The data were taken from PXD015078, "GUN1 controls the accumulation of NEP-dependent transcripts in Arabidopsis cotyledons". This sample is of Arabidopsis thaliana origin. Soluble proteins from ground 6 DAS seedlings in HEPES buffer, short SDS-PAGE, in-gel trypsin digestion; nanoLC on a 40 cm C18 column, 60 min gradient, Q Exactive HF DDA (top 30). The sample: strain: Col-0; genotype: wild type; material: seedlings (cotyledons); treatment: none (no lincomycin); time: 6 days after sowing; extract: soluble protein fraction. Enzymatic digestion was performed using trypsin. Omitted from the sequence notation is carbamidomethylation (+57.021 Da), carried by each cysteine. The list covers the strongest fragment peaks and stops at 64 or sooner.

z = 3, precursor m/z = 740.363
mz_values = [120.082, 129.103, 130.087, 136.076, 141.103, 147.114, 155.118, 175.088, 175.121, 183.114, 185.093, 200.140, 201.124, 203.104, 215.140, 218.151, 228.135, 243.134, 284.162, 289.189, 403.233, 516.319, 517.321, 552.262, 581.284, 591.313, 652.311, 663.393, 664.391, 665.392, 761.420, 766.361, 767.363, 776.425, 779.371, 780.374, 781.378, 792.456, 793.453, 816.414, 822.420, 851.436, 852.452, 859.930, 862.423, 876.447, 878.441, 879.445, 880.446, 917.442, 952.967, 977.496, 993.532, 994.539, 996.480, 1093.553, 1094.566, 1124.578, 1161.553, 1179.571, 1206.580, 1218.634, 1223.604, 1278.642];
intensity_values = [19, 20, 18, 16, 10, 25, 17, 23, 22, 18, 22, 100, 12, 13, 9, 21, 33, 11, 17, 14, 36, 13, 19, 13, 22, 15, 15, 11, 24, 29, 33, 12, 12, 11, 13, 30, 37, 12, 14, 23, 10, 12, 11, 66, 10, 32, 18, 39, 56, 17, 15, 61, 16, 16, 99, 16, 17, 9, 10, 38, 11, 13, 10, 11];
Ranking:
  NISADSPCRPIWAVAENYR [0.99]
Modifications: only the fixed ones | Molecular formula: C96H147N29O30S | Calculated monoisotopic mass: 2218.0589 Da | Share of listed intensity explained: 30% | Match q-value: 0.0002 | Residues the ladder does not order: N1-I2, P7-R9, P10-W12, A13-V14, A15-Y18
Annotation: 136.076 [imm Y], 175.121 [y1], 200.140 [a2], 228.135 [b2], 652.311 [y5], 816.414 [y13^2+], 822.420 [y7], 859.930 [y14^2+], 917.442 [y15^2+], 952.967 [y16^2+], 996.480 [y17^2+], 1218.634 [y10]